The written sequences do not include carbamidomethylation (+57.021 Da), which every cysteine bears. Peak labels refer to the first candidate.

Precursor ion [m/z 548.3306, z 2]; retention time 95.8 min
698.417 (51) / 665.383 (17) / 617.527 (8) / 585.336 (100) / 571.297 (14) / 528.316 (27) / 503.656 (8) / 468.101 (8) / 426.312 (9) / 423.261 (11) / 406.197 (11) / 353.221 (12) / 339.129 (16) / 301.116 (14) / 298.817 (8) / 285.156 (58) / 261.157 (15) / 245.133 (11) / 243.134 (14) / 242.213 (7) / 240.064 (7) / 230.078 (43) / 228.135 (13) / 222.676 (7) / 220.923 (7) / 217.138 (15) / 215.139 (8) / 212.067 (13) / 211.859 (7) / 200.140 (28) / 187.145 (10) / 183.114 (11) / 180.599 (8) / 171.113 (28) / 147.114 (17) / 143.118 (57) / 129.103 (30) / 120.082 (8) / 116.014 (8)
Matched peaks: 129.103 y1-H2O | 143.118 a2 | 147.114 y1 | 171.113 b2 | 200.140 int IN-CO | 228.135 int IN | 261.157 y3 | 285.156 b3 | 528.316 y6 | 585.336 y7 | 698.417 y8
Call: GINLLGGPLGGK, 0.99
PTMs: none; Chemical formula: C49H86N14O14; Calculated mass: 1094.6448 Da; Mass error: +1.7 ppm; Cleavages seen: 7 of 11; From protein: Serine/threonine-protein kinase Nek9 (NEK9, Q8TD19); Specificity: one end was not made by the enzyme; Order not shown by the fragments: G1-I2, G7-L9

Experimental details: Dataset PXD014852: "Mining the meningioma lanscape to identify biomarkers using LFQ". The sample analysed here came from Homo sapiens. The sample: material: brain tumor tissue; clinical group: meningioma. Cleaved with trypsin. The fragmentation method was HCD, and the measurements were made on Q Exactive.